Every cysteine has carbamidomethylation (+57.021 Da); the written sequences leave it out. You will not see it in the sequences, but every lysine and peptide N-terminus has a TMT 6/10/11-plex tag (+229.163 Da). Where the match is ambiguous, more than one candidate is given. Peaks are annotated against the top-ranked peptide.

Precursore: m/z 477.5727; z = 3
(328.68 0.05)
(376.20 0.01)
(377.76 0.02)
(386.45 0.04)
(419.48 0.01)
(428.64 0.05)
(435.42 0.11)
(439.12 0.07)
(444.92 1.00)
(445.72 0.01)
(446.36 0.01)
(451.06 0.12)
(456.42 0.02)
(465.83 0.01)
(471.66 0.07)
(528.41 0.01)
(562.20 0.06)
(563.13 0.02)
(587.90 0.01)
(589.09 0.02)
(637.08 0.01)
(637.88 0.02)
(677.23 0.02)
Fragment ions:
p-H3PO4+++	444.92
b3++	435.42
p-H2O+++	471.66
y5	562.20
b2-H3PO4++	328.68
b3-H3PO4++	386.45
y5 13C	563.13
Putative IDs:
1. KS[Phospho]DGENSR, 98%
Formula: C49[13C]8H98N15[15N]2O23P
Share of listed intensity explained: 76%
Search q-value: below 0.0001
Protein's organism: Mus musculus
Measured neutral mass: 1429.696 Da
Residues the ladder does not order: K1-D3, G4-R8

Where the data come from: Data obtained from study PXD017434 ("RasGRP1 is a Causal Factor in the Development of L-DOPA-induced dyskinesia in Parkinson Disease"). The sample was taken from Mus musculus. The sample: material: striatum; treatment: L-DOPA; extract: phosphopeptide enrichment (Fe-NTA). Digestion: trypsin. The peptide ions were fragmented by CID; the mass spectrometer was Orbitrap Fusion. Fragment tolerance: 0.5 m/z.